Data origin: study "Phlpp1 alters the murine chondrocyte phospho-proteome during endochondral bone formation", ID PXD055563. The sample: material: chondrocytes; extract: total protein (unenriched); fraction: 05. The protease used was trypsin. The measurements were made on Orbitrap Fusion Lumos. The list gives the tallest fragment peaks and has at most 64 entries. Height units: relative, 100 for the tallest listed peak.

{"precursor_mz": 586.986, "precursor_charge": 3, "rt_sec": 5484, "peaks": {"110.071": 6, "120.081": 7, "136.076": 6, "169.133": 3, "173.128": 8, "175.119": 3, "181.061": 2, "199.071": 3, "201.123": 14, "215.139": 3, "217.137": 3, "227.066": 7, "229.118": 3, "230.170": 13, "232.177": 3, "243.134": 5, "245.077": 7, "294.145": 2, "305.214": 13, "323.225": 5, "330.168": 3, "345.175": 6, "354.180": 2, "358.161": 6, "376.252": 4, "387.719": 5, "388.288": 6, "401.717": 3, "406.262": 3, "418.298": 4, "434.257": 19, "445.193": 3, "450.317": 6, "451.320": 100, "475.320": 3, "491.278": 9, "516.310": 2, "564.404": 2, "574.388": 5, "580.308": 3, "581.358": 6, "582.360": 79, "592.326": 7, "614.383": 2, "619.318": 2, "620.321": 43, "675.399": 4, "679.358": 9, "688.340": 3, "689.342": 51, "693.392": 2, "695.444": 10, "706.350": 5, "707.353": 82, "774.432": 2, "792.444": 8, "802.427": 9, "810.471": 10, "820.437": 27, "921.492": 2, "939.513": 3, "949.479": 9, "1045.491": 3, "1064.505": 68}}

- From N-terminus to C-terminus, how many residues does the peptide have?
  Its length is 10 residues.

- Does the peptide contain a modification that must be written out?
  The answer is yes: a TMTpro tag on the N-terminus and a TMTpro tag on K10.

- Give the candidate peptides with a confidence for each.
  [+304.2071]-EGESLEDLMK[+304.2071] (0.99)

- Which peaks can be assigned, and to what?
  {"451.320": "y1", "582.360": "y2", "695.444": "y3", "810.471": "y4", "939.513": "y5", "434.257": "b1", "491.278": "b2", "620.321": "b3", "707.353": "b4", "820.437": "b5", "949.479": "b6", "1064.505": "b7", "689.342": "b4-H2O", "802.427": "b5-H2O", "406.262": "a1", "592.326": "a3", "679.358": "a4", "792.444": "a5", "173.128": "int. SL-CO", "201.123": "int. SL", "215.139": "int. LE-CO", "227.066": "int. ED-H2O", "229.118": "int. DL", "243.134": "int. LE", "245.077": "int. ED", "330.168": "int. ESL", "358.161": "int. LED", "445.193": "int. SLED", "305.214": "whole tag"}

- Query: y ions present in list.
  y1, y2, y3, y4 and y5.